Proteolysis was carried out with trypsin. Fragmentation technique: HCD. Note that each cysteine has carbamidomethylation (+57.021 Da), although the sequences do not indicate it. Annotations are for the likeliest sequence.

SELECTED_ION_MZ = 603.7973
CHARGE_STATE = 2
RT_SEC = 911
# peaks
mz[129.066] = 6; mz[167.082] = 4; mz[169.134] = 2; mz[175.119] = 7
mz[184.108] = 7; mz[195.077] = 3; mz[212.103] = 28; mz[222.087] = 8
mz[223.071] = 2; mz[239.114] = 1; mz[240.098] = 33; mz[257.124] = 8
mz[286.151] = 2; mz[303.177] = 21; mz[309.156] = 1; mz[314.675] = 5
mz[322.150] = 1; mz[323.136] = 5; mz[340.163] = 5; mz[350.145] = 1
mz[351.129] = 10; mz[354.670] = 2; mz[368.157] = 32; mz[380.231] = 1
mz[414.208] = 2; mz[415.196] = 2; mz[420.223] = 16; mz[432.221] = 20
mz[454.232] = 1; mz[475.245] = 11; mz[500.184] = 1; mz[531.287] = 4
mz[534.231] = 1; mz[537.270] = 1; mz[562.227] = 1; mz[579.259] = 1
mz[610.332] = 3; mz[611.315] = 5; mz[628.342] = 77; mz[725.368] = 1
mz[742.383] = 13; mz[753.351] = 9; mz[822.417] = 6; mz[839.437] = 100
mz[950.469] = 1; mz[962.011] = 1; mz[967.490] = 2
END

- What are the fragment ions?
  y1 175.12
a2 212.10
b2-H2O 222.09
b2-NH3 223.07
b2 240.10
int. QQ 257.12
y2-NH3 286.15
y2 303.18
int. PNP 309.16
y5(2+) 314.68
a3 340.16
b3-H2O 350.15
b3-NH3 351.13
b3 368.16
y3-H2O 414.21
y3-NH3 415.20
y7(2+) 420.22
y3 432.22
int. PVEQ 454.23
y8-H2O(2+) 475.25
y4 531.29
int. PNPVE 537.27
b5-NH3 562.23
y5-H2O 610.33
y5-NH3 611.32
y5 628.34
y6 742.38
y7-NH3 822.42
y7 839.44
y8-NH3 950.47
y8 967.49

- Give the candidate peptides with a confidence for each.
  [Gln->pyro-Glu]-QQQPNPVEQR
Certainty: 99%
Other contenders: none